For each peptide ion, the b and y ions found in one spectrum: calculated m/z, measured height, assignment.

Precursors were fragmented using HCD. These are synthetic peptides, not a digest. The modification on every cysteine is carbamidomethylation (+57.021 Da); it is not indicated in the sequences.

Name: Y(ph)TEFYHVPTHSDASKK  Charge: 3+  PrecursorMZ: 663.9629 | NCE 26
mz 147.113 intensity 410 "y1"
mz 345.085 intensity 490 "b2"
mz 386.701 intensity 240 "y7++"
mz 433.277 intensity 140 "y4"
mz 474.127 intensity 180 "b3"
mz 485.751 intensity 929 "y9++"
mz 535.285 intensity 380 "y10++"
mz 603.815 intensity 470 "y11++"
mz 635.336 intensity 390 "y6"
mz 678.276 intensity 70 "b10++"
mz 685.347 intensity 839 "y12++"
mz 758.881 intensity 999 "y13++"
mz 772.395 intensity 140 "y7"
mz 779.306 intensity 180 "b12++"
mz 823.402 intensity 929 "y14++"
mz 858.341 intensity 130 "b14++"
mz 873.926 intensity 200 "y15++"
mz 921.318 intensity 210 "b6"
mz 922.388 intensity 749 "b15++"
mz 970.495 intensity 490 "y9"
mz 1020.386 intensity 470 "b7"

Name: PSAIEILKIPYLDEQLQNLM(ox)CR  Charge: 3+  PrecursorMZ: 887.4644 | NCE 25
mz 175.119 intensity 80 "y1"
mz 185.092 intensity 140 "b2"
mz 256.129 intensity 360 "b3"
mz 335.150 intensity 240 "y2"
mz 369.213 intensity 300 "b4"
mz 419.189 intensity 120 "y6++"
mz 475.731 intensity 60 "y7++"
mz 482.185 intensity 400 "y3"
mz 483.305 intensity 60 "b9++"
mz 498.256 intensity 360 "b5"
mz 531.832 intensity 60 "b10++"
mz 539.760 intensity 40 "y8++"
mz 595.269 intensity 260 "y4"
mz 604.282 intensity 20 "y9++"
mz 611.340 intensity 440 "b6"
mz 613.363 intensity 60 "b11++"
mz 669.905 intensity 100 "b12++"
mz 709.312 intensity 779 "y5"
mz 718.337 intensity 40 "y11++"
mz 724.424 intensity 360 "b7"
mz 727.419 intensity 200 "b13++"
mz 791.940 intensity 200 "b14++"
mz 837.371 intensity 999 "y6"
mz 848.395 intensity 579 "y13++"
mz 852.519 intensity 240 "b8"
mz 855.969 intensity 599 "b15++"
mz 904.937 intensity 100 "y14++"
mz 912.511 intensity 220 "b16++"
mz 950.455 intensity 599 "y7"
mz 965.603 intensity 759 "b9"
mz 968.985 intensity 140 "y15++"
mz 976.541 intensity 140 "b17++"
mz 1025.527 intensity 180 "y16++"
mz 1033.562 intensity 100 "b18++"
mz 1062.656 intensity 20 "b10"
mz 1078.513 intensity 240 "y8"
mz 1082.069 intensity 160 "y17++"
mz 1090.104 intensity 120 "b19++"
mz 1146.590 intensity 360 "y18++"
mz 1203.132 intensity 140 "y19++"
mz 1207.556 intensity 140 "y9"
mz 1225.719 intensity 120 "b11"
mz 1238.651 intensity 140 "y20++"
mz 1282.167 intensity 100 "y21++"
mz 1322.583 intensity 220 "y10"
mz 1338.803 intensity 80 "b12"
mz 1435.667 intensity 80 "y11"
mz 1453.830 intensity 60 "b13"
mz 1582.873 intensity 100 "b14"
mz 1598.730 intensity 20 "y12"
mz 1695.783 intensity 240 "y13"
mz 1710.931 intensity 60 "b15"
mz 1808.867 intensity 40 "y14"

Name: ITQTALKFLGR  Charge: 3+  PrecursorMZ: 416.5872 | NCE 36
mz 175.119 intensity 220 "y1"
mz 215.139 intensity 80 "b2"
mz 232.140 intensity 220 "y2"
mz 310.698 intensity 90 "y5++"
mz 345.224 intensity 340 "y3"
mz 367.240 intensity 50 "y6++"
mz 402.758 intensity 60 "y7++"
mz 453.282 intensity 100 "y8++"
mz 492.293 intensity 999 "y4"
mz 508.811 intensity 180 "b9++"
mz 517.311 intensity 20 "y9++"
mz 537.321 intensity 10 "b10++"
mz 567.835 intensity 50 "y10++"
mz 620.388 intensity 709 "y5"
mz 733.472 intensity 420 "y6"
mz 804.509 intensity 430 "y7"
mz 905.557 intensity 569 "y8"

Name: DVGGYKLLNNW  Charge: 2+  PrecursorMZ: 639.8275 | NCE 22
mz 205.097 intensity 390 "y1"
mz 215.103 intensity 519 "b2"
mz 272.124 intensity 80 "b3"
mz 319.140 intensity 280 "y2"
mz 329.146 intensity 100 "b4"
mz 433.183 intensity 170 "y3"
mz 480.761 intensity 30 "b9++"
mz 492.209 intensity 90 "b5"
mz 532.780 intensity 110 "y9++"
mz 537.783 intensity 100 "b10++"
mz 546.267 intensity 30 "y4"
mz 582.314 intensity 20 "y10++"
mz 620.304 intensity 40 "b6"
mz 659.351 intensity 40 "y5"
mz 733.388 intensity 100 "b7"
mz 787.446 intensity 130 "y6"
mz 846.472 intensity 370 "b8"
mz 950.509 intensity 100 "y7"
mz 960.515 intensity 350 "b9"
mz 1007.531 intensity 100 "y8"
mz 1064.552 intensity 999 "y9"
mz 1074.558 intensity 440 "b10"

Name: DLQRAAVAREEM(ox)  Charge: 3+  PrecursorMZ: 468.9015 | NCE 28
mz 166.053 intensity 120 "y1"
mz 229.118 intensity 120 "b2"
mz 257.143 intensity 100 "b4++"
mz 292.661 intensity 160 "b5++"
mz 326.142 intensity 20 "y5++"
mz 328.180 intensity 130 "b6++"
mz 375.676 intensity 80 "y6++"
mz 377.714 intensity 20 "b7++"
mz 491.283 intensity 40 "b9++"
mz 513.278 intensity 70 "b4"
mz 524.764 intensity 130 "y9++"
mz 555.804 intensity 40 "b10++"
mz 584.315 intensity 120 "b5"
mz 588.793 intensity 999 "y10++"
mz 620.326 intensity 190 "b11++"
mz 645.335 intensity 30 "y11++"
mz 651.277 intensity 380 "y5"
mz 655.352 intensity 290 "b6"
mz 750.345 intensity 170 "y6"
mz 754.421 intensity 30 "b7"
mz 821.382 intensity 30 "y7"

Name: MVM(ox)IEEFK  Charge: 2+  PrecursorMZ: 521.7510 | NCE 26
mz 147.113 intensity 40 "y1"
mz 231.116 intensity 360 "b2"
mz 294.181 intensity 140 "y2"
mz 378.152 intensity 200 "b3"
mz 406.697 intensity 150 "y6++"
mz 423.224 intensity 50 "y3"
mz 456.231 intensity 220 "y7++"
mz 491.236 intensity 30 "b4"
mz 552.266 intensity 120 "y4"
mz 620.278 intensity 30 "b5"
mz 665.350 intensity 320 "y5"
mz 812.386 intensity 999 "y6"
mz 911.454 intensity 220 "y7"

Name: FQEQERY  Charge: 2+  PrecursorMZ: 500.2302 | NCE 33
mz 182.081 intensity 140 "y1"
mz 276.134 intensity 190 "b2"
mz 338.182 intensity 120 "y2"
mz 405.177 intensity 20 "b3"
mz 426.696 intensity 10 "y6++"
mz 467.225 intensity 90 "y3"
mz 595.283 intensity 230 "y4"
mz 724.326 intensity 999 "y5"
mz 852.385 intensity 230 "y6"

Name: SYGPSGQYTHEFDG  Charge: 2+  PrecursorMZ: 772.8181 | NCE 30
mz 191.066 intensity 330 "y2"
mz 251.103 intensity 629 "b2"
mz 308.124 intensity 340 "b3"
mz 338.135 intensity 210 "y3"
mz 604.236 intensity 569 "y5"
mz 619.260 intensity 999 "y11++"
mz 647.770 intensity 999 "y12++"
mz 705.284 intensity 350 "y6"
mz 729.302 intensity 130 "y13++"
mz 868.347 intensity 599 "y7"
mz 996.406 intensity 90 "y8"
mz 1053.427 intensity 539 "y9"
mz 1140.459 intensity 569 "y10"
mz 1237.512 intensity 470 "y11"
mz 1294.533 intensity 859 "y12"

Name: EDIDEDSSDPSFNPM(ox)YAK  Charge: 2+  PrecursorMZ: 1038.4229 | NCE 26
mz 147.113 intensity 50 "y1"
mz 218.150 intensity 100 "y2"
mz 245.077 intensity 200 "b2"
mz 358.161 intensity 80 "b3"
mz 381.213 intensity 70 "y3"
mz 473.188 intensity 120 "b4"
mz 528.249 intensity 30 "y4"
mz 602.230 intensity 120 "b5"
mz 625.301 intensity 559 "y5"
mz 717.257 intensity 120 "b6"
mz 739.344 intensity 300 "y6"
mz 804.289 intensity 90 "b7"
mz 886.413 intensity 90 "y7"
mz 891.321 intensity 70 "b8"
mz 916.388 intensity 30 "y16++"
mz 973.445 intensity 70 "y8"
mz 1070.498 intensity 999 "y9"
mz 1185.525 intensity 220 "y10"
mz 1190.433 intensity 20 "b11"
mz 1272.557 intensity 170 "y11"
mz 1337.502 intensity 50 "b12"
mz 1359.589 intensity 130 "y12"
mz 1451.544 intensity 60 "b13"
mz 1474.615 intensity 100 "y13"
mz 1603.658 intensity 30 "y14"

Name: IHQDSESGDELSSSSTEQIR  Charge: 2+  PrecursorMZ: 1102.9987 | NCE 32
mz 175.119 intensity 250 "y1"
mz 251.150 intensity 999 "b2"
mz 379.209 intensity 350 "b3"
mz 733.384 intensity 210 "y6"
mz 820.416 intensity 240 "y7"
mz 907.448 intensity 280 "y8"
mz 969.391 intensity 250 "b9"
mz 994.480 intensity 460 "y9"
mz 1046.457 intensity 899 "y19++"
mz 1107.564 intensity 300 "y10"
mz 1236.607 intensity 290 "y11"
mz 1351.634 intensity 220 "y12"
mz 1408.655 intensity 350 "y13"
mz 1495.687 intensity 500 "y14"
mz 1711.762 intensity 350 "y16"
mz 1826.789 intensity 300 "y17"
mz 1954.847 intensity 350 "y18"

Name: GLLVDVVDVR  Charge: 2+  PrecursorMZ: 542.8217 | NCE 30
mz 171.113 intensity 240 "b2"
mz 175.119 intensity 100 "y1"
mz 274.187 intensity 380 "y2"
mz 284.197 intensity 529 "b3"
mz 383.265 intensity 50 "b4"
mz 389.214 intensity 70 "y3"
mz 457.769 intensity 20 "y8++"
mz 488.283 intensity 180 "y4"
mz 498.292 intensity 30 "b5"
mz 587.351 intensity 230 "y5"
mz 597.361 intensity 20 "b6"
mz 702.378 intensity 999 "y6"
mz 801.446 intensity 619 "y7"
mz 914.531 intensity 200 "y8"

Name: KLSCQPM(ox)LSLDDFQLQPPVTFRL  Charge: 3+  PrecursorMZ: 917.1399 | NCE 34
mz 242.186 intensity 20 "b2"
mz 288.203 intensity 30 "y2"
mz 329.218 intensity 10 "b3"
mz 366.724 intensity 100 "y6++"
mz 415.250 intensity 360 "y7++"
mz 435.271 intensity 30 "y3"
mz 489.249 intensity 20 "b4"
mz 531.260 intensity 30 "b9++"
mz 536.319 intensity 110 "y4"
mz 617.308 intensity 120 "b5"
mz 635.388 intensity 30 "y5"
mz 645.315 intensity 20 "b11++"
mz 702.828 intensity 30 "b12++"
mz 732.440 intensity 160 "y6"
mz 776.363 intensity 40 "b13++"
mz 829.493 intensity 999 "y7"
mz 840.392 intensity 20 "b14++"
mz 861.396 intensity 40 "b7"
mz 896.934 intensity 10 "b15++"
mz 957.552 intensity 170 "y8"
mz 974.480 intensity 70 "b8"
mz 1061.512 intensity 30 "b9"
mz 1070.636 intensity 100 "y9"
mz 1174.596 intensity 20 "b10"
mz 1198.694 intensity 20 "y10"
mz 1404.650 intensity 20 "b12"

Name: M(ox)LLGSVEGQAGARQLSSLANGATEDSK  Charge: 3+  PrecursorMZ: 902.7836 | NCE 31
mz 147.113 intensity 53 "y1"
mz 234.145 intensity 266 "y2"
mz 261.127 intensity 706 "b2"
mz 349.172 intensity 133 "y3"
mz 374.211 intensity 706 "b3"
mz 431.232 intensity 53 "b4"
mz 478.214 intensity 107 "y4"
mz 579.262 intensity 146 "y5"
mz 650.299 intensity 80 "y6"
mz 707.321 intensity 160 "y7"
mz 788.900 intensity 27 "y15++"
mz 821.364 intensity 160 "y8"
mz 824.418 intensity 40 "y16++"
mz 852.929 intensity 133 "y17++"
mz 888.448 intensity 160 "y18++"
mz 892.401 intensity 186 "y9"
mz 952.477 intensity 27 "y19++"
mz 980.988 intensity 333 "y20++"
mz 1005.485 intensity 67 "y10"
mz 1045.509 intensity 400 "y21++"
mz 1092.517 intensity 93 "y11"
mz 1095.043 intensity 200 "y22++"
mz 1130.551 intensity 53 "b12"
mz 1138.559 intensity 200 "y23++"
mz 1167.070 intensity 999 "y24++"
mz 1179.549 intensity 107 "y12"
mz 1223.612 intensity 533 "y25++"
mz 1280.154 intensity 53 "y26++"
mz 1292.633 intensity 27 "y13"

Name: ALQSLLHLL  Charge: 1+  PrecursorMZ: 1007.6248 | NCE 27
mz 313.187 intensity 20 "b3"
mz 382.245 intensity 440 "y3"
mz 400.219 intensity 40 "b4"
mz 495.329 intensity 110 "y4"
mz 513.303 intensity 130 "b5"
mz 626.387 intensity 170 "b6"
mz 695.445 intensity 70 "y6"
mz 763.446 intensity 739 "b7"
mz 823.504 intensity 40 "y7"
mz 876.530 intensity 999 "b8"